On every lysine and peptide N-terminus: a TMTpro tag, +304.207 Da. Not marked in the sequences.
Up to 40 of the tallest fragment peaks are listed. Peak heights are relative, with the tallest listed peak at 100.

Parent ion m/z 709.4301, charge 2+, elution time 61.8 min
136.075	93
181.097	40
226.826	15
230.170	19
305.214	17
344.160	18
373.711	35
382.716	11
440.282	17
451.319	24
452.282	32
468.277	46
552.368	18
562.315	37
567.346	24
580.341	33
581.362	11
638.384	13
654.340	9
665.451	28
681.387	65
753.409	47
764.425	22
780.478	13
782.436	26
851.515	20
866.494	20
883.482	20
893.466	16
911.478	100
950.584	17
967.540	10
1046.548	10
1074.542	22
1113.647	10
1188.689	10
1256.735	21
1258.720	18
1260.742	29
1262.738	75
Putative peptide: YVADLTK, near certain, 99%
Modified residues: only the fixed ones
Elemental formula: C53[13C]14H110N10[15N]4O18
Share of listed intensity explained: 37%
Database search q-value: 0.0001
Precursor neutral mass: 1416.846 Da
Order taken from the database: none
Labelled peaks: y1 at 451.32; y2 at 552.37; y3 at 665.45; y4 at 780.48; y5 at 851.52; y6 at 950.58; b1 at 468.28; b2 at 567.35; b3 at 638.38; b4 at 753.41; b5 at 866.49; b6 at 967.54; a1 at 440.28; immonium Y at 136.08; intact tag at 305.21

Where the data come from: The peptides result from digestion with trypsin. Instrument of acquisition: Orbitrap Fusion Lumos.